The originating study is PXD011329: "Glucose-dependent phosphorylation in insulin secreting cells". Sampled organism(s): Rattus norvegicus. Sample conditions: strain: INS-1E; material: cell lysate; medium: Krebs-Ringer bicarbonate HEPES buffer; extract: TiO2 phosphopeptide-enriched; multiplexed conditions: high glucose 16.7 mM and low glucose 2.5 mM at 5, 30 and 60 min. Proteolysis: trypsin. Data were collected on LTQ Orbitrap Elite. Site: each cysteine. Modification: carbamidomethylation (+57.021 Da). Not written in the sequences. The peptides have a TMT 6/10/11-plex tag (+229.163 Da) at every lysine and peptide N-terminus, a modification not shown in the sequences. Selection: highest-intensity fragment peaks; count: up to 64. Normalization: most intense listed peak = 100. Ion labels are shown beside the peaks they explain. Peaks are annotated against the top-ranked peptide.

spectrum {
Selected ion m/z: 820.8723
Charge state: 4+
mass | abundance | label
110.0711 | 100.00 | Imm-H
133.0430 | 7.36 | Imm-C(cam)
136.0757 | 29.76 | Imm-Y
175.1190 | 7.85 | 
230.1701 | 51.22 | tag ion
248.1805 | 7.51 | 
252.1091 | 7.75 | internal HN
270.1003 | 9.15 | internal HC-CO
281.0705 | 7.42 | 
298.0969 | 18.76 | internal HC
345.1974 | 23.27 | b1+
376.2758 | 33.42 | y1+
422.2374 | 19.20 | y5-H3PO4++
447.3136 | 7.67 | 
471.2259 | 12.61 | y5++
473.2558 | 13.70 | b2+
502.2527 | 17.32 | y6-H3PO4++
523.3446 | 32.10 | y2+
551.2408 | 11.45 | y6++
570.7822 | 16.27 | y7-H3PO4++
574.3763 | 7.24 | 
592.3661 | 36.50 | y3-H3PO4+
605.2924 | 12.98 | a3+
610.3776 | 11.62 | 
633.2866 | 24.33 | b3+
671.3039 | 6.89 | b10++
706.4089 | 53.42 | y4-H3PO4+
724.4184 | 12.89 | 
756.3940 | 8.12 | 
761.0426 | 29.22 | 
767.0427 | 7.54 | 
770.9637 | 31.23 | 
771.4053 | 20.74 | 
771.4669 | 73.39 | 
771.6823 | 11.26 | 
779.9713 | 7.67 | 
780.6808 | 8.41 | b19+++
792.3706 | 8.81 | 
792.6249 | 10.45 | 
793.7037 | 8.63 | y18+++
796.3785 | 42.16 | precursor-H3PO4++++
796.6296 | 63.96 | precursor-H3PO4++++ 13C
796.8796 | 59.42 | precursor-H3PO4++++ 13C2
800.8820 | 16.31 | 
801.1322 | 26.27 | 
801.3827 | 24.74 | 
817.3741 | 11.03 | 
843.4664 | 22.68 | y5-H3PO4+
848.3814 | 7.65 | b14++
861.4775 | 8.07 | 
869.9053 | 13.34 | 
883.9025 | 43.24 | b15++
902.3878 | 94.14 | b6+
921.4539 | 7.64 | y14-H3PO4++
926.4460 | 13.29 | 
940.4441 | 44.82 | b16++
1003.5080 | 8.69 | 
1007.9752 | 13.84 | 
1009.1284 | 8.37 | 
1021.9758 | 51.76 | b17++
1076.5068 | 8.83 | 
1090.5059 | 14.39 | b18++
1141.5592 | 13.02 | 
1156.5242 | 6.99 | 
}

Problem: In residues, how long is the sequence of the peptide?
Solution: 24 residues long.

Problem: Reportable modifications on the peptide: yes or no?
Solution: Affirmative: phosphorylation on S22.

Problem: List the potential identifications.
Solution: DQCPGDGPERPEAGAIYHCHNS(ph)FK
Chance of being right: 0.99